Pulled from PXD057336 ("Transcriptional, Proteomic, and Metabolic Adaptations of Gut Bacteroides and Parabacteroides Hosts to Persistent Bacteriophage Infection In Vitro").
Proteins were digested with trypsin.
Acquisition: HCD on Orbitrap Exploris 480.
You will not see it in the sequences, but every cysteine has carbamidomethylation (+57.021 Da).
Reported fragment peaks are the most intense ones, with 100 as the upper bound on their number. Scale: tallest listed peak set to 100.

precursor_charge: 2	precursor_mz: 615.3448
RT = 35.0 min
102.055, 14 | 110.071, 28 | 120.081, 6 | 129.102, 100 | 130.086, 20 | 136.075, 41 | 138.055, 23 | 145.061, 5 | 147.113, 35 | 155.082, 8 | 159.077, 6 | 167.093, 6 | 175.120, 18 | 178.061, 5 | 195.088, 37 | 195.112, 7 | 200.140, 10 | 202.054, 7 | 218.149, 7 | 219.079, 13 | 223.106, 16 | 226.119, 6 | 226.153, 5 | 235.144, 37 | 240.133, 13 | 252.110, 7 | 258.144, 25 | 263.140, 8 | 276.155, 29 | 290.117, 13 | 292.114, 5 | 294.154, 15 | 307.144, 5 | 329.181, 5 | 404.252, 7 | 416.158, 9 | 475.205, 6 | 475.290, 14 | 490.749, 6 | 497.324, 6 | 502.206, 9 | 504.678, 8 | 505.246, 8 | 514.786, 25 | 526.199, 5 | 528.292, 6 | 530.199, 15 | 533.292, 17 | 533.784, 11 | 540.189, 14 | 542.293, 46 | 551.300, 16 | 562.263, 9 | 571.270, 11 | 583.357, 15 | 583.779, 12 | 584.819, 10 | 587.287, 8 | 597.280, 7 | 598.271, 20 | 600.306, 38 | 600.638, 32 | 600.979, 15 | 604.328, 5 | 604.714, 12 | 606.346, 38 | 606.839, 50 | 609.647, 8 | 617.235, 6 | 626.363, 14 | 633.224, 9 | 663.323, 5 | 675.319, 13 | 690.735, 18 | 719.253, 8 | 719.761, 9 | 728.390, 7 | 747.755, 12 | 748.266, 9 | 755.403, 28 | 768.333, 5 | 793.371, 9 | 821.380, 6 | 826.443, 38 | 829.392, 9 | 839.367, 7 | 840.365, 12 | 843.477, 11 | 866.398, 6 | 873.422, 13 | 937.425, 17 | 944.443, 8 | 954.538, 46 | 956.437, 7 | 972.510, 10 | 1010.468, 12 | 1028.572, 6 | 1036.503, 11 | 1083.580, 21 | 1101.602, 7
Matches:
  NRLIEEAKEK (confidence 0.98)
Modified residues: none; Molecular formula: C52H92N16O18; Precursor error: -2.0 ppm; Explained intensity: 39%; Bond coverage: 6 of 9; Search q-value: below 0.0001; Species: Bacteroides intestinalis
Annotation: imm E 102.06, y1-H2O 129.10, y1-NH3 130.09, y1 147.11, y2-H2O 258.14, y2 276.16, y5-NH3 2+ 294.15, int(EAK) 329.18, y3 404.25, y4 475.29, b4 497.32, b9-H2O 2+ 533.29, b9-NH3 2+ 533.78, b9 2+ 542.29, y5 604.33, precursor-H2O 2+ 606.35, precursor-NH3 2+ 606.84, b5 626.36, b6 755.40, b7 826.44, b8 954.54, b9 1083.58